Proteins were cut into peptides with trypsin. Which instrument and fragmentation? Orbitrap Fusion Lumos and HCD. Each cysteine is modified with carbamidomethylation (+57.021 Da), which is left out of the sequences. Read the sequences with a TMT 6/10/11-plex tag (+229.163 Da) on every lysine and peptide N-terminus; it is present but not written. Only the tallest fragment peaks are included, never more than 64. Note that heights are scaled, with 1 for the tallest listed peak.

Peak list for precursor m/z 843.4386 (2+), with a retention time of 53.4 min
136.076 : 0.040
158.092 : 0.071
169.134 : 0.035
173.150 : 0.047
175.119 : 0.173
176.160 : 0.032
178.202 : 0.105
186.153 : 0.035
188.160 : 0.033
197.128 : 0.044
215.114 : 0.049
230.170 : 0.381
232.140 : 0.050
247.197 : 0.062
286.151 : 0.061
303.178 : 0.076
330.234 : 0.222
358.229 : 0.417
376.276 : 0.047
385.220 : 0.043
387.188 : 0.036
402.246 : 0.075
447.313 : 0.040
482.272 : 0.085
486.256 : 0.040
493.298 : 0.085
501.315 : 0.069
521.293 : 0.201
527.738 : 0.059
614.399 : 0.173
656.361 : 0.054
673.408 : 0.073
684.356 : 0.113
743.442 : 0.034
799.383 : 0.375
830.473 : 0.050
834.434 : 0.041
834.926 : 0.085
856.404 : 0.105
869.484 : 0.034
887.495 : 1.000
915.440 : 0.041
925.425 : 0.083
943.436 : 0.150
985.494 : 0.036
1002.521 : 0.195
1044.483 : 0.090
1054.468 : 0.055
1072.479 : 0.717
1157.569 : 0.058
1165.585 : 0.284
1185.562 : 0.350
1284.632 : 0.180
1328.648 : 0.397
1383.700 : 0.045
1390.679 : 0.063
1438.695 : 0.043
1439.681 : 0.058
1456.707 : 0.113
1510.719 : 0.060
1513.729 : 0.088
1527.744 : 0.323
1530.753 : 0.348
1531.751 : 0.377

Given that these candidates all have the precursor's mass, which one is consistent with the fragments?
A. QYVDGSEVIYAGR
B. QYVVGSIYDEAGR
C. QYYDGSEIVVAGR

The answer is C, QYYDGSEIVVAGR. Ion types: b and y; matched: 8 for A, 8 for B and 22 for C.

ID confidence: 99%
Peak annotations: immonium Y (136.076); y1-NH3 (158.092); y1 (175.119); y2-NH3 (215.114); cleaved tag (230.170); y2 (232.140); y3-NH3 (286.151); y3 (303.178); a1 (330.234); b1 (358.229); y4-NH3 (385.220); int(GSEI) (387.188); y4 (402.246); a2 (493.298); y5 (501.315); b2 (521.293); y6 (614.399); a3 (656.361); b3 (684.356); y7 (743.442); b4 (799.383); y8 (830.473); precursor-H2O^2 (834.434); precursor-NH3^2 (834.926); b5 (856.404); y9-H2O (869.484); y9 (887.495); a6 (915.440); b6-H2O (925.425); b6 (943.436); y10-NH3 (985.494); y10 (1002.521); a7 (1044.483); b7-H2O (1054.468); b7 (1072.479); a8 (1157.569); y11 (1165.585); b8 (1185.562); b9 (1284.632); y12 (1328.648); b10 (1383.700)